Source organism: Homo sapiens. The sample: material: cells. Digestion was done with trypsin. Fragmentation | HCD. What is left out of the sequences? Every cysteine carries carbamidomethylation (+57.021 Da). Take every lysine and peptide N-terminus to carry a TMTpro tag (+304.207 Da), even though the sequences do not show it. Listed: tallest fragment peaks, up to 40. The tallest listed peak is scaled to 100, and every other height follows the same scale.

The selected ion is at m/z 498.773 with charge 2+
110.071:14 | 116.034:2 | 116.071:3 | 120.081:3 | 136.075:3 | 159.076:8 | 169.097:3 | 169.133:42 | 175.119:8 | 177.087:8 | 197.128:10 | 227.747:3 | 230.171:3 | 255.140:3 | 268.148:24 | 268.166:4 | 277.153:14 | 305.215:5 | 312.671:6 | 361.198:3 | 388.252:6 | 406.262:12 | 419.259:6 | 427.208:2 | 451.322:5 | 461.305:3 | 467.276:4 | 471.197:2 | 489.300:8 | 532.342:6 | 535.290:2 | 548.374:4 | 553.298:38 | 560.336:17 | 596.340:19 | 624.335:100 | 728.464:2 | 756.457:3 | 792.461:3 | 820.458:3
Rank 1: TM(ox)APVAS
Reliability: fairly confident, 90%
Other possibilities: none
Modifications: oxidation on M2
Share of listed intensity explained: 69%
Bond coverage: 4 of 6
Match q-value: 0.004
Source protein: Replication factor C subunit 2 (RFC2, P35250)
Taxon: Homo sapiens
Residues the ladder does not order: P4-V5, A6-S7
Fragment matches: 159.076 y2-H2O, 169.097 internal AP, 169.133 internal PV-CO, 177.087 y2, 197.128 internal PV, 268.166 internal APV, 305.215 tag ion, 406.262 b1, 489.300 b2-CH4SO, 535.290 b2-H2O, 553.298 b2, 560.336 b3-CH4SO, 596.340 a3, 624.335 b3, 756.457 b5-CH4SO, 792.461 a5, 820.458 b5